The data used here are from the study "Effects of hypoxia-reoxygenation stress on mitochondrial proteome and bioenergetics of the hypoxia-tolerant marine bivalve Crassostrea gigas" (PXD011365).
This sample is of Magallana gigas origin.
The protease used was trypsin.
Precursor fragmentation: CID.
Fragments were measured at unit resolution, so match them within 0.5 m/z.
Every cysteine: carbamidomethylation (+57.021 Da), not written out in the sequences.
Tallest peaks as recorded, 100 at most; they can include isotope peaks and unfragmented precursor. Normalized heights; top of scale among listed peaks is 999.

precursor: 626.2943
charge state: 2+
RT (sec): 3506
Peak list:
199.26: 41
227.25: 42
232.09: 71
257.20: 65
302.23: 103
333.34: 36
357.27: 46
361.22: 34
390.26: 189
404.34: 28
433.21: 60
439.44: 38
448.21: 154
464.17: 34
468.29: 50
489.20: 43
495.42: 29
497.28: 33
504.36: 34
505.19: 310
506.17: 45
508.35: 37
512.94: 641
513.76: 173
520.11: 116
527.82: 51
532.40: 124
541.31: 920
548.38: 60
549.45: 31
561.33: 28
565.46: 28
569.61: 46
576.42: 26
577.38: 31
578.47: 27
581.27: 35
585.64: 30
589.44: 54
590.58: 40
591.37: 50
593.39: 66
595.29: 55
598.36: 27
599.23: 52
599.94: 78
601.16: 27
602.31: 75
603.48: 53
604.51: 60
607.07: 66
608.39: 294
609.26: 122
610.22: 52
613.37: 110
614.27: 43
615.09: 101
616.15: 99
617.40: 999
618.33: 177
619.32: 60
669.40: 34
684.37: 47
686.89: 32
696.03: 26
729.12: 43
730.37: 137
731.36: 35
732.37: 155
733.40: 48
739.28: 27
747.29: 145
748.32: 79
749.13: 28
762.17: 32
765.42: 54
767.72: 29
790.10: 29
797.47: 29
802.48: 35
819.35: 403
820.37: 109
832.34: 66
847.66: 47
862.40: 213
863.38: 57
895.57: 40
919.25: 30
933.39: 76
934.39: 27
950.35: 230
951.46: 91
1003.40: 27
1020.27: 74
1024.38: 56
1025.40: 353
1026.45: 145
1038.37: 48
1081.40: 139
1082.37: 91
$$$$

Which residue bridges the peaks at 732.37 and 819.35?
The separation is 86.98, consistent with serine (S) at residue mass 87.03.

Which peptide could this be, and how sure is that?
{"AVMMSNLDGTGR": "99%"}

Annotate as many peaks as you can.
232.09 [y(2)] | 390.26 [y(4)] | 505.19 [y(5)] | 732.37 [y(7)] | 819.35 [y(8)] | 950.35 [y(9)] | 1081.40 [y(10)] | 541.31 [y(10)²⁺] | 302.23 [b(3)] | 433.21 [b(4)] | 520.11 [b(5)] | 747.29 [b(7)] | 862.40 [b(8)] | 933.39 [y(9)-NH3] | 532.40 [y(10)-H2O²⁺] | 730.37 [b(7)-NH3] | 1003.40 [b(10)-NH3] | 617.40 [prec-H2O²⁺] | 506.17 [y(5)+i] | 731.36 [b(7)-NH3+i] | 733.40 [y(7)+i] | 748.32 [b(7)+i] | 820.37 [y(8)+i] | 863.38 [b(8)+i] | 934.39 [y(9)-NH3+i] | 951.46 [y(9)+i] | 1082.37 [y(10)+i]

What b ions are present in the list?
b3, b4, b5, b7 and b8.

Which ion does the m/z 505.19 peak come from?
m/z 505.19, ion y(5), the last 5 residues (DGTGR), charge 1+.

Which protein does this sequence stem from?
G patch domain-containing protein 1 (A0A8W8JXI4), residues 1179 to 1190; number of other genes with the same peptide: 3.

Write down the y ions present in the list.
y2, y4, y5, y7, y8, y9 and y10.